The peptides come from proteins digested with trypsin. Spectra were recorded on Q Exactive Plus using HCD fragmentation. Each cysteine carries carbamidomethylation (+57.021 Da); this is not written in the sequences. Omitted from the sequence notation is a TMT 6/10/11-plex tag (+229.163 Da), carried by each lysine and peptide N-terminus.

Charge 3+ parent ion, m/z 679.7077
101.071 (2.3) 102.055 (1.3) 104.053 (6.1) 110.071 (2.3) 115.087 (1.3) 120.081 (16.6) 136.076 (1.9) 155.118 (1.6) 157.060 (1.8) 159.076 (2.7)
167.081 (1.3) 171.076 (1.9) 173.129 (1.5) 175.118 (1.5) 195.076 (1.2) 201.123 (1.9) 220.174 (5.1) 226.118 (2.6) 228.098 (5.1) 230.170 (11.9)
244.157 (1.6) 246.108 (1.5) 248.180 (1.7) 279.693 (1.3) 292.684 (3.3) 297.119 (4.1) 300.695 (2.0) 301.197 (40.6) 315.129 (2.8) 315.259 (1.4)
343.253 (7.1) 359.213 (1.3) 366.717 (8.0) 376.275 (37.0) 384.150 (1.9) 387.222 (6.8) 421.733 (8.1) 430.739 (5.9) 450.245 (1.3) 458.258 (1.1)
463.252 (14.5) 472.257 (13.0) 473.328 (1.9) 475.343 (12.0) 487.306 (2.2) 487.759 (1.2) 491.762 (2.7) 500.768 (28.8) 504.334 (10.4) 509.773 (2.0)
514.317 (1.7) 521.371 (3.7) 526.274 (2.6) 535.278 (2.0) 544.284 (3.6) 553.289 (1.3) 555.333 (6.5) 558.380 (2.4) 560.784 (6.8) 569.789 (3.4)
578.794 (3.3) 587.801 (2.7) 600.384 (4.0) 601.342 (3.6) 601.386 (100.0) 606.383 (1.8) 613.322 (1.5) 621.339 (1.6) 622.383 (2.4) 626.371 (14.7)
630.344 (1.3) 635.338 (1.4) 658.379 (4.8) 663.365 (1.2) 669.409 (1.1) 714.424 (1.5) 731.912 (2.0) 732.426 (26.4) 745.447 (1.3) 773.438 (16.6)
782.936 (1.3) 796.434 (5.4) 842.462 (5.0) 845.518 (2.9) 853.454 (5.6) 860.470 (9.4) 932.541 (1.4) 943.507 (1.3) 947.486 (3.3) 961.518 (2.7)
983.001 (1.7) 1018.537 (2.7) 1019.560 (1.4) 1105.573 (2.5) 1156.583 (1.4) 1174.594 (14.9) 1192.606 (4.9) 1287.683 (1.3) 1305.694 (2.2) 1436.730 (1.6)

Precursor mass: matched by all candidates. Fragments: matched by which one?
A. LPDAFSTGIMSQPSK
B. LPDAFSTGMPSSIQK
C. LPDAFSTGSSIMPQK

Selected: C, LPDAFSTGSSIMPQK. Matched ions (b and y): 9 for A, 10 for B and 19 for C.

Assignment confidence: very high
Peak labels: {"Imm-Q": 101.07, "Imm-M": 104.05, "Imm-F": 120.08, "int. TG": 159.08, "int. SI-CO": 173.13, "int. SI": 201.12, "int. PQ": 226.12, "int. STG-H2O": 228.10, "intact tag": 230.17, "y2-NH3(2+)": 244.16, "int. STG": 246.11, "y3-NH3(2+)": 292.68, "y3(2+)": 301.20, "a1": 315.26, "b1": 343.25, "y4(2+)": 366.72, "y1": 376.28, "y6-NH3(2+)": 458.26, "y2-NH3": 487.31, "y2": 504.33, "b3": 555.33, "y3": 601.39, "b4": 626.37, "y4": 732.43, "a5": 745.45, "b5": 773.44, "b6-H2O": 842.46, "y5": 845.52, "b6": 860.47, "y6": 932.54, "b7-H2O": 943.51, "b7": 961.52, "b8": 1018.54, "b9": 1105.57, "b10-H2O": 1174.59, "b10": 1192.61, "b11-H2O": 1287.68, "b11": 1305.69, "b12": 1436.73}